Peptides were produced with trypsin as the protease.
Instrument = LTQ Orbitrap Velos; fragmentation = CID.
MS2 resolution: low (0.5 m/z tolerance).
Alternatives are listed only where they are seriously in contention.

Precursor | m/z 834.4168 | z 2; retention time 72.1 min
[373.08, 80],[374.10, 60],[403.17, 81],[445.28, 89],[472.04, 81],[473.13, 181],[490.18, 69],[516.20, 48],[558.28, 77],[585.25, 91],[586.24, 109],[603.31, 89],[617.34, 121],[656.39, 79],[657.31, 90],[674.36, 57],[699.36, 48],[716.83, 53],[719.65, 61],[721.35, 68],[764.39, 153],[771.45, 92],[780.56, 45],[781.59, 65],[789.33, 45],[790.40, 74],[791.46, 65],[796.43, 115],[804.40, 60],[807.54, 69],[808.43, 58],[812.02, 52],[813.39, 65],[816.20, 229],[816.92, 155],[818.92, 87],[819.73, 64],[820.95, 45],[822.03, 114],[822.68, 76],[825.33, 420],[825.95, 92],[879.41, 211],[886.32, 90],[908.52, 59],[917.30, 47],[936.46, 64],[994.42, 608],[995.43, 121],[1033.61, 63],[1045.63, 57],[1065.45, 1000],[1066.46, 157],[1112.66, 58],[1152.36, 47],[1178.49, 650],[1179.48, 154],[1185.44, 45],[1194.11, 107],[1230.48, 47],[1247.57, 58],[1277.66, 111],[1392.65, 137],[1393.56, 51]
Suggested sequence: QFDVLADDFTINAAK
Confidence: 0.99
Other candidates: n/a
PTMs: none
Error: -0.7 ppm
Intensity explained: 66%
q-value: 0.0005
Neutral mass: 1666.819 Da
Annotated peaks: 373.08 (b(3)-H2O); 403.17 (y(4)); 472.04 (b(4)-H2O); 473.13 (b(4)-NH3); 490.18 (b(4)); 516.20 (y(5)); 585.25 (b(5)-H2O); 586.24 (b(5)-NH3); 603.31 (b(5)); 617.34 (y(6)); 656.39 (b(6)-H2O); 657.31 (b(6)-NH3); 674.36 (b(6)); 764.39 (y(7)); 789.33 (b(7)); 825.33 (precursor-H2O++); 879.41 (y(8)); 886.32 (b(8)-H2O); 994.42 (y(9)); 995.43 (y(9) iso1); 1065.45 (y(10)); 1066.46 (y(10) iso1); 1152.36 (b(10)); 1178.49 (y(11)); 1179.48 (y(11) iso1); 1247.57 (b(11)-H2O); 1277.66 (y(12)); 1392.65 (y(13)); 1393.56 (y(13) iso1)